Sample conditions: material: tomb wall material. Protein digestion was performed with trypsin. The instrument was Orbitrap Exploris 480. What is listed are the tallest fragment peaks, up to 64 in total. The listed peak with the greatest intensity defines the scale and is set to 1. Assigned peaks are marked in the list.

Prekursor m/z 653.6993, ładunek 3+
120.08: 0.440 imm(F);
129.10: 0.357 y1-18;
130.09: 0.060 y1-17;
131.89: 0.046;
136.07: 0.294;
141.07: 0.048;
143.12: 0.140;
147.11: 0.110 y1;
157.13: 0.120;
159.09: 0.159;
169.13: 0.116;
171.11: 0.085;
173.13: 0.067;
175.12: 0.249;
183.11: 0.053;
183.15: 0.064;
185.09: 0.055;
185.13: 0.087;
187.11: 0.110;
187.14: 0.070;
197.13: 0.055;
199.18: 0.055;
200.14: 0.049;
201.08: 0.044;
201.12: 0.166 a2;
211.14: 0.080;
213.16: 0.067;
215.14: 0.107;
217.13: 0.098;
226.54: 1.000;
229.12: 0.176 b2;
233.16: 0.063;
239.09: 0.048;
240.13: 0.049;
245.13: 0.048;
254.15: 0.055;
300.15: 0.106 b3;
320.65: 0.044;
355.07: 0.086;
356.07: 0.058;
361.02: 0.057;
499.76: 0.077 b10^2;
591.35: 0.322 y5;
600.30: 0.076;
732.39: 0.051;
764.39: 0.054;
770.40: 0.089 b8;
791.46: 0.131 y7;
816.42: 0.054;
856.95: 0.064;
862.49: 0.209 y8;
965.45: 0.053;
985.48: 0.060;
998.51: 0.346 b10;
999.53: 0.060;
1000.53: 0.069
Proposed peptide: LDAVKGEGLDVASLPFSLK
Posterior probability: 90%
Chemical formula: C89H147N21O28 | Theoretical neutral mass: 1958.0724 Da | Mass error: +1.8 ppm | Cleavages seen: 8 of 18 | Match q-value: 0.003 | Measured neutral mass: 1958.076 Da